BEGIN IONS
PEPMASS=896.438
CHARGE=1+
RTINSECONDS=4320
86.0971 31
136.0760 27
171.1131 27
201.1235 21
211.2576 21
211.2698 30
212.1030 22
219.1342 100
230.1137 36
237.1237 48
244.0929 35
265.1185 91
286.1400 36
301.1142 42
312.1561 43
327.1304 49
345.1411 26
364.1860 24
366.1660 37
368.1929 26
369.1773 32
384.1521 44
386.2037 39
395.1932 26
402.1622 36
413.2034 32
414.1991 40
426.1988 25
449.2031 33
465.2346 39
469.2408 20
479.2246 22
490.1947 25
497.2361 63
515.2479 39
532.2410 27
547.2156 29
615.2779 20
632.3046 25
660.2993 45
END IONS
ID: GADGITYLS [80%]; else GLDGATYTV [10%]
More than one sequence is compatible with the scan.
Measured neutral mass: 895.431 Da
Fragment annotation (top candidate):
- 219.1342: y2
- 244.0929: b3
- 301.1142: b4
- 414.1991: b5
- 515.2479: b6
- 201.1235: y2-H2O
- 364.1860: y3-H2O
- 465.2346: y4-H2O
- 497.2361: b6-H2O
- 660.2993: b7-H2O
- 386.2037: a5
- 286.1400: int(DGI)
- 86.0971: imm(L/I)
- 136.0760: imm(Y)

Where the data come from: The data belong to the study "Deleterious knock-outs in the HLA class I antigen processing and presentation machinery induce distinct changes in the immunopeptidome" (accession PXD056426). The sample originates from Homo sapiens. Sample details: strain: HAP1; material: cultured cells; extract: HLA class I immunopeptides (W6/32 immunoprecipitation). The workflow contained no protease digestion step. Mass spectrometer: Q Exactive HF. Fragmentation method: HCD.